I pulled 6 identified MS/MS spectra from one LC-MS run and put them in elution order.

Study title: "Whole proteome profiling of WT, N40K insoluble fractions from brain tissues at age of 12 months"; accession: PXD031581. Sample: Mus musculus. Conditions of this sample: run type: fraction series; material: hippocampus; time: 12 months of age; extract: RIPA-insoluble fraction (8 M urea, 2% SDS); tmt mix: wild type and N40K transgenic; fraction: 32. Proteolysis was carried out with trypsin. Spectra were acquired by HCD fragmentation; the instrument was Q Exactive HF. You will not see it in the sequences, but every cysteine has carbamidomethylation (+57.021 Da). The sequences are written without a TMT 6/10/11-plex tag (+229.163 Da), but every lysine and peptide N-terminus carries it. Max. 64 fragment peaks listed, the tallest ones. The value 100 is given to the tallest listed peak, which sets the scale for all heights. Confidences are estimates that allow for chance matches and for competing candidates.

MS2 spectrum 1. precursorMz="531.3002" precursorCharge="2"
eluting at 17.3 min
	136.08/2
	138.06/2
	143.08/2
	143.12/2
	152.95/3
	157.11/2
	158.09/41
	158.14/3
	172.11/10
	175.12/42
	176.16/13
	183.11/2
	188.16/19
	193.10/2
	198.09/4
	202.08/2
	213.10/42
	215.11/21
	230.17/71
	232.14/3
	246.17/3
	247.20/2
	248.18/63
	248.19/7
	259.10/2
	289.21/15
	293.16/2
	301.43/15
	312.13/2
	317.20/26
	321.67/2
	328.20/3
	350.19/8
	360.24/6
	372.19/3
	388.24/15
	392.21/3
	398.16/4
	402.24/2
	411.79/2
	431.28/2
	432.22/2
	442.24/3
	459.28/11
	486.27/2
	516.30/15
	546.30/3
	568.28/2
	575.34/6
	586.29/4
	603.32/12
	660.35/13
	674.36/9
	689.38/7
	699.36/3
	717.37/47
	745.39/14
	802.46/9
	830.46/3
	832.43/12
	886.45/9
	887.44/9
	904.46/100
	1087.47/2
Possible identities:
1) SAAGSGGLGR [99%]
PTMs: only the fixed ones | Backbone bonds with an ion: 8 of 9 | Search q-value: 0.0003
Labelled peaks:
175.12,y1
232.14,y2
402.24,y4
546.30,y6
674.36,y8
745.39,y9
317.20,b1
388.24,b2
459.28,b3
516.30,b4
660.35,b6
717.37,b7
830.46,b8
157.11,y1-H2O
158.09,y1-NH3
215.11,y2-NH3
328.20,y3-NH3
442.24,y5-NH3
586.29,y7-NH3
699.36,b7-H2O
289.21,a1
360.24,a2
431.28,a3
689.38,a7
802.46,a8
143.08,AA internal
202.08,GSG internal
259.10,GSGG internal
230.17,whole tag

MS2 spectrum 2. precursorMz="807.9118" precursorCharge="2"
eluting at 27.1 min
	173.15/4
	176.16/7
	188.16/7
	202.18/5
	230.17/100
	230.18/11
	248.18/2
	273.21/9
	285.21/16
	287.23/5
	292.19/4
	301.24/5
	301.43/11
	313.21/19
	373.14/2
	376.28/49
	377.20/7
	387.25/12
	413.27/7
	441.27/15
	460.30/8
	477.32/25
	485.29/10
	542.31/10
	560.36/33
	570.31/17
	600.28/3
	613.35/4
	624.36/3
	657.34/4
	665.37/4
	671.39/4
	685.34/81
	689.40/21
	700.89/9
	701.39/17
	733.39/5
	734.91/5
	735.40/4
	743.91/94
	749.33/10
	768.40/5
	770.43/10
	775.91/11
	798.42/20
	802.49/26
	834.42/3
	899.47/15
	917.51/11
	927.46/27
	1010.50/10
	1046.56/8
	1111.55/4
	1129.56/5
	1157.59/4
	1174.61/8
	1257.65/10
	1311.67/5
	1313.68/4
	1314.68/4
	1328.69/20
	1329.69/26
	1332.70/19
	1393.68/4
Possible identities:
1) M[Oxidation]QEDIEM[Oxidation]TK [90%]
PTMs: oxidation on M1 and oxidation on M7 | Backbone bonds with an ion: 5 of 8 | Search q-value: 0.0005
Labelled peaks:
376.28,y1
477.32,y2
624.36,y3
377.20,b1
749.33,b4
460.30,y2-NH3
560.36,y3-CH4SO
689.40,y4-CH4SO
802.49,y5-CH4SO
917.51,y6-CH4SO
1046.56,y7-CH4SO
1174.61,y8-CH4SO
441.27,b2-CH4SO
570.31,b3-CH4SO
685.34,b4-CH4SO
798.42,b5-CH4SO
927.46,b6-CH4SO
775.91,p-CH4SO++
230.17,whole tag

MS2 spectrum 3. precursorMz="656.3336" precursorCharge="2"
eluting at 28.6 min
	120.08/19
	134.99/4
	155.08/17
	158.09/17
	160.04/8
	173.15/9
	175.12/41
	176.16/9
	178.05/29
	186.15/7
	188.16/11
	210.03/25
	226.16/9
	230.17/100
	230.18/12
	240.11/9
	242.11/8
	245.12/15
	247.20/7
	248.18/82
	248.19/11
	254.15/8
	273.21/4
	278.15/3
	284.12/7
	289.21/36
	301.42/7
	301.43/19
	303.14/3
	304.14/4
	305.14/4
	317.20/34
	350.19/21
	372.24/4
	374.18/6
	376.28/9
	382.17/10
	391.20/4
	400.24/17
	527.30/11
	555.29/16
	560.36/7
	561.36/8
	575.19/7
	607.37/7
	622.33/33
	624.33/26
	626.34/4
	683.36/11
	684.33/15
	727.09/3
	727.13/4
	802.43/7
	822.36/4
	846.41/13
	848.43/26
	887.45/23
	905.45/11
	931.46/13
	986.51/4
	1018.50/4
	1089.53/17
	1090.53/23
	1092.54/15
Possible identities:
1) SM[Oxidation]PEGFGVSR [90%]
PTMs: oxidation on M2 | Backbone bonds with an ion: 4 of 9 | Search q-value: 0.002 | Protein's organism: Mus musculus
Labelled peaks:
175.12,y1
622.33,y6
848.43,y8
317.20,b1
158.09,y1-NH3
245.12,y2-NH3
931.46,y9-CH4SO
400.24,b2-CH4SO
626.34,b4-CH4SO
683.36,b5-CH4SO
887.45,b7-CH4SO
986.51,b8-CH4SO
289.21,a1
624.33,p-CH4SO++
284.12,PEG internal
391.20,FGVS internal
120.08,Imm-F
230.17,whole tag

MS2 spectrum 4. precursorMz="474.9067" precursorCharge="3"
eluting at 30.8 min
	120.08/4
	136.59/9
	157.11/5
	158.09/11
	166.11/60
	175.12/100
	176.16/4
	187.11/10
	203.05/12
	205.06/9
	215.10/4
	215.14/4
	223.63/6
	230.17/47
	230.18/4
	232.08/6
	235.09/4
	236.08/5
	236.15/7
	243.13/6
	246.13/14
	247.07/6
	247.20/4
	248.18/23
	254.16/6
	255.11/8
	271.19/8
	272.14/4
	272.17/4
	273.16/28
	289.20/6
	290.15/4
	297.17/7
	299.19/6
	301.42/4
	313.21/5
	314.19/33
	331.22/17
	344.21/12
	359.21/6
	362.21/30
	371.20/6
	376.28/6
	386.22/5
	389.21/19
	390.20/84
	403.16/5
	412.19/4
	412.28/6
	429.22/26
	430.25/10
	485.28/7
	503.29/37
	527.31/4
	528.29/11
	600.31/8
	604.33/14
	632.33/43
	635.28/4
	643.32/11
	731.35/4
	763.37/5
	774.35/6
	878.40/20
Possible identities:
1) CLEMDVDRR [99%]
PTMs: only the fixed ones | Backbone bonds with an ion: 8 of 8 | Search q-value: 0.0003 | Protein's organism: Mus musculus
Labelled peaks:
175.12,y1
331.22,y2
166.11,y2++
223.63,y3++
273.16,y4++
390.20,b1
503.29,b2
632.33,b3
763.37,b4
878.40,b5
157.11,y1-H2O
158.09,y1-NH3
313.21,y2-H2O
314.19,y2-NH3
429.22,y3-NH3
527.31,y4-H2O
528.29,y4-NH3
643.32,y5-NH3
774.35,y6-NH3
362.21,a1
604.33,a3
187.11,DV-CO internal
215.10,DV internal
215.14,LE-CO internal
243.13,LE internal
247.07,MD internal
272.14,DR internal
371.20,VDR internal
230.17,whole tag

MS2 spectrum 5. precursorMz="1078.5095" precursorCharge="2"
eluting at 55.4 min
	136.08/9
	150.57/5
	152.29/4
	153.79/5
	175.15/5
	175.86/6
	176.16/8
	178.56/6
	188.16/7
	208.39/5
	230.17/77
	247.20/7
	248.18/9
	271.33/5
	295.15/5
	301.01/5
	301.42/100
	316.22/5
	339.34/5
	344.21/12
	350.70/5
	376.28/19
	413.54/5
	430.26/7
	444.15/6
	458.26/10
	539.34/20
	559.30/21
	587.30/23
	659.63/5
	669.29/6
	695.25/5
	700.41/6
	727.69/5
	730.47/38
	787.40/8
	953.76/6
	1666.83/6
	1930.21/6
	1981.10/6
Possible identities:
1) NNEPMMYTYDEYK [90%]
PTMs: only the fixed ones | Backbone bonds with an ion: 5 of 12 | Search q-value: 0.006 | Protein's organism: Mus musculus
Labelled peaks:
376.28,y1
539.34,y2
344.21,b1
458.26,b2
587.30,b3
316.22,a1
430.26,a2
559.30,a3
136.08,Imm-Y
230.17,whole tag

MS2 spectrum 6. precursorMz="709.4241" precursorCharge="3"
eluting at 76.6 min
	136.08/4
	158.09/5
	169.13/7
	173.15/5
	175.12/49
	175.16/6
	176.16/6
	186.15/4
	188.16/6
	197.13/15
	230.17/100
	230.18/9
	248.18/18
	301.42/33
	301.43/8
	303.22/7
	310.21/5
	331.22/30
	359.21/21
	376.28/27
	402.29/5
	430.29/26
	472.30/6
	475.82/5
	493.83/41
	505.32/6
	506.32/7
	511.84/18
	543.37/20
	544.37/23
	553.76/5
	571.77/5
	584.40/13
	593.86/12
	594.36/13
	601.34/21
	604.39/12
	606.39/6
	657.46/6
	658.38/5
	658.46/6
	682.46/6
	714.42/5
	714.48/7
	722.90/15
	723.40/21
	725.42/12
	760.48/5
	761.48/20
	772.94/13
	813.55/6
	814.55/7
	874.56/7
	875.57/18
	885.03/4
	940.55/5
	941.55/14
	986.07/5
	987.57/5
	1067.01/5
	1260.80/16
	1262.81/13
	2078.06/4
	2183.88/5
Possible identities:
1) ELELKDEEVPVIVR [99%]
PTMs: only the fixed ones | Backbone bonds with an ion: 8 of 13 | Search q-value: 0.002 | Protein's organism: Mus musculus
Labelled peaks:
175.12,y1
682.46,y6
940.55,y8
359.21,b1
472.30,b2
601.34,b3
714.42,b4
593.86,b6++
658.38,b7++
722.90,b8++
158.09,y1-NH3
331.22,a1
310.21,PVI internal
230.17,whole tag
594.36,b6++ isotope
723.40,b8++ isotope